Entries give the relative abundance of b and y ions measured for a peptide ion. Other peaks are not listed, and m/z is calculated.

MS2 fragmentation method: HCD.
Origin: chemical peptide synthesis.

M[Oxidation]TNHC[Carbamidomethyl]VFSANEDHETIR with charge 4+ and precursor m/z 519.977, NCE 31
m/z=175.119, I=81 (y1+)
m/z=250.600, I=2 (b4++)
m/z=288.203, I=5 (y2+)
m/z=328.180, I=37 (y5++)
m/z=385.693, I=25 (y6++)
m/z=389.251, I=22 (y3+)
m/z=391.183, I=14 (y10+++)
m/z=440.206, I=14 (y11+++)
m/z=450.215, I=16 (y7++)
m/z=500.192, I=14 (b4+)
m/z=507.236, I=22 (y8++)
m/z=518.293, I=30 (y4+)
m/z=532.718, I=12 (b9++)
m/z=542.755, I=71 (y9++)
m/z=586.271, I=100 (y10++)
m/z=655.352, I=23 (y5+)
m/z=659.805, I=69 (y11++)
m/z=709.339, I=8 (y12++)
m/z=770.379, I=26 (y6+)
m/z=899.422, I=29 (y7+)
m/z=1013.465, I=16 (y8+)
m/z=1084.502, I=5 (y9+)
m/z=1171.534, I=4 (y10+)
m/z=1318.602, I=1 (y11+)

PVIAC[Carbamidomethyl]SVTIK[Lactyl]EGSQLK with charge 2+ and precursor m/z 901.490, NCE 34
m/z=147.113, I=10 (y1+)
m/z=197.128, I=100 (b2+)
m/z=260.197, I=6 (y2+)
m/z=310.213, I=43 (b3+)
m/z=381.250, I=21 (b4+)
m/z=388.255, I=4 (y3+)
m/z=475.287, I=10 (y4+)
m/z=532.309, I=32 (y5+)
m/z=661.352, I=23 (y6+)
m/z=861.468, I=42 (y7+)
m/z=974.552, I=18 (y8+)
m/z=1075.599, I=42 (y9+)
m/z=1174.668, I=13 (y10+)
m/z=1261.700, I=31 (y11+)

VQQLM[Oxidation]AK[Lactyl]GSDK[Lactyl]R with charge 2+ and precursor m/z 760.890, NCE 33
m/z=175.119, I=22 (y1+)
m/z=228.134, I=70 (b2+)
m/z=356.193, I=53 (b3+)
m/z=375.235, I=94 (y2+)
m/z=453.238, I=2 (y7++)
m/z=469.277, I=14 (b4+)
m/z=490.262, I=7 (y3+)
m/z=526.756, I=6 (y8++)
m/z=577.294, I=11 (y4+)
m/z=583.298, I=4 (y9++)
m/z=616.312, I=7 (b5+)
m/z=634.315, I=100 (y5+)
m/z=687.349, I=4 (b6+)
m/z=711.356, I=5 (y11++)
m/z=834.432, I=58 (y6+)
m/z=887.466, I=4 (b7+)
m/z=905.469, I=94 (y7+)
m/z=1031.519, I=2 (b9+)
m/z=1052.504, I=58 (y8+)
m/z=1165.588, I=42 (y9+)
m/z=1293.647, I=41 (y10+)

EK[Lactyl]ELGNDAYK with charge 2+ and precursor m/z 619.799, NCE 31
m/z=147.113, I=26 (y1+)
m/z=310.176, I=26 (y2+)
m/z=315.161, I=2 (b5++)
m/z=330.166, I=34 (b2+)
m/z=372.182, I=1 (b6++)
m/z=381.213, I=23 (y3+)
m/z=390.698, I=1 (y7++)
m/z=429.696, I=1 (b7++)
m/z=459.209, I=14 (b3+)
m/z=465.214, I=1 (b8++)
m/z=496.240, I=11 (y4+)
m/z=555.277, I=6 (y9++)
m/z=572.293, I=3 (b4+)
m/z=610.283, I=14 (y5+)
m/z=667.305, I=100 (y6+)
m/z=743.357, I=1 (b6+)
m/z=780.389, I=69 (y7+)
m/z=858.384, I=1 (b7+)
m/z=909.431, I=84 (y8+)
m/z=929.421, I=1 (b8+)
m/z=1109.547, I=1 (y9+)